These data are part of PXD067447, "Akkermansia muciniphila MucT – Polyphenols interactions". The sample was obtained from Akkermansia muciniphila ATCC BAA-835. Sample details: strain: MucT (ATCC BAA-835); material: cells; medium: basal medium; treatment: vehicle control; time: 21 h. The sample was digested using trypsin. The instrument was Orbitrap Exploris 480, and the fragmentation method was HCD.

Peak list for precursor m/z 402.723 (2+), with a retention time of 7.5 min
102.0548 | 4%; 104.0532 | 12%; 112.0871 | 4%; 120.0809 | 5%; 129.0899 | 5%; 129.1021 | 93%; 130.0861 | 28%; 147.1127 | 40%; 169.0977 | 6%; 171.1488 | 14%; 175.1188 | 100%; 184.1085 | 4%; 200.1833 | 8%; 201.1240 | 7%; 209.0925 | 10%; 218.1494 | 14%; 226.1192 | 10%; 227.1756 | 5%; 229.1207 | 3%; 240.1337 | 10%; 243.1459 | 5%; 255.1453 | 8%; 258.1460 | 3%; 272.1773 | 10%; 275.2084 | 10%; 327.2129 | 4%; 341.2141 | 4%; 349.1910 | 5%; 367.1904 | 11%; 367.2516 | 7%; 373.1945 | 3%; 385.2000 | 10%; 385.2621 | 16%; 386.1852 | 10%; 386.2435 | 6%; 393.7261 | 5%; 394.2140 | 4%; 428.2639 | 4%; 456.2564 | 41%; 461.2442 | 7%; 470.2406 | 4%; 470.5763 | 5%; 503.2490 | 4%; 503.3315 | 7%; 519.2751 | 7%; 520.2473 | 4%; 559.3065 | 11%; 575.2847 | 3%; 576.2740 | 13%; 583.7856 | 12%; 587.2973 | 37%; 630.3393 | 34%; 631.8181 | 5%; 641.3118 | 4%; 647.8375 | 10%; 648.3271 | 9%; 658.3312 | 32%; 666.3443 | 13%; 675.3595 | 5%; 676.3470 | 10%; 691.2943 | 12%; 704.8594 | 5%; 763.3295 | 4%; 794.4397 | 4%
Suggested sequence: RAVEMAK
Reliability: 0.99
Other possibilities: none close
Monoisotopic mass: 803.4324 Da | Matched intensity: 46% | Cleavages seen: 4 of 6 | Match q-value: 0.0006 | Protein: Dihydroxy-acid dehydratase (ilvD, B2UR52) | Protein positions: 235-241 | Observed mass: 803.431 Da
Fragment annotation: imm. E = 102.0548 | imm. M = 104.0532 | imm. R-NH3 = 112.0871 | y1-H2O+ = 129.1021 | y1-NH3+ = 130.0861 | y1+ = 147.1127 | y2-NH3+ = 201.1240 | y2+ = 218.1494 | b3+ = 327.2129 | y3+ = 349.1910 | parent-NH3++ = 394.2140 | a4+ = 428.2639 | b4+ = 456.2564 | b5+ = 587.2973 | a6+ = 630.3393 | b6-NH3+ = 641.3118 | b6+ = 658.3312